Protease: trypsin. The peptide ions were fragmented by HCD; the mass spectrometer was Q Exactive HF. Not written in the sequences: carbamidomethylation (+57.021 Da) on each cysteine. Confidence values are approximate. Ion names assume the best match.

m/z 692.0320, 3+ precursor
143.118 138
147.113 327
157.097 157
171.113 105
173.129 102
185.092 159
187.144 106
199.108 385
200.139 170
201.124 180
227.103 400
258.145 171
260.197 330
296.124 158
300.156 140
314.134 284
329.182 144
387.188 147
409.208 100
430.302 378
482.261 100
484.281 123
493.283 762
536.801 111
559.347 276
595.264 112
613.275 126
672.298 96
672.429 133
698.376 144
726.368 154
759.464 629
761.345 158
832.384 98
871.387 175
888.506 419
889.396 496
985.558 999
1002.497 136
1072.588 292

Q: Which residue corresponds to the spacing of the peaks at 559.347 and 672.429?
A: A residue mass of 113.084, that of leucine or isoleucine (L/I), matches the observed gap of 113.082.

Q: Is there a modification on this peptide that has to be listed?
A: Modifications to report: none.

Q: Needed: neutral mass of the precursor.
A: A neutral mass of 2073.074 Da follows from (m/z − 1.00728) × 3.

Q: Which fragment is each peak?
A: {"y1+ +K": 147.11, "y2+ +L": 260.20, "y3++ +I": 187.14, "y4+ +G": 430.30, "y5+ +E": 559.35, "y6+ +I": 672.43, "y7+ +S": 759.46, "y8+ +E": 888.51, "y9+ +P": 985.56, "y9++": 493.28, "y10+ +S": 1072.59, "y10++": 536.80, "b2+ +AK": 200.14, "b3+ +E": 329.18, "b7+": 761.35, "b8+ +A": 832.38, "b10+ +GL": 1002.50, "y9-H2O++": 484.28, "b6-H2O+": 672.30, "int(GL-CO)": 143.12, "int(SP-CO)": 157.10, "int(GL)": 171.11, "int(LS-CO)": 173.13, "int(SP)": 185.09, "int(PE-CO)": 199.11, "int(LS)": 201.12, "int(PE)": 227.10, "int(KE)": 258.15, "int(SPE-H2O)": 296.12, "int(IEG)": 300.16, "int(SPE)": 314.13, "int(KEE)": 387.19}

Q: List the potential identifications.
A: AKEEMTAAGLSPESIEGILK
Certainty: 99%

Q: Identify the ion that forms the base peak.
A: m/z 985.558: y9+, the last 9 residues (PESIEGILK), charge 1+.

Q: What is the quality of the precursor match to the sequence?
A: The expected m/z is 692.0294, making the error +3.8 ppm.

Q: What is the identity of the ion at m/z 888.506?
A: Ion y8+ is the peak at m/z 888.506: the last 8 residues (ESIEGILK), charge 1+.

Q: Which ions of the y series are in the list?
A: y1, y2, y3, y4, y5, y6, y7, y8, y9 and y10.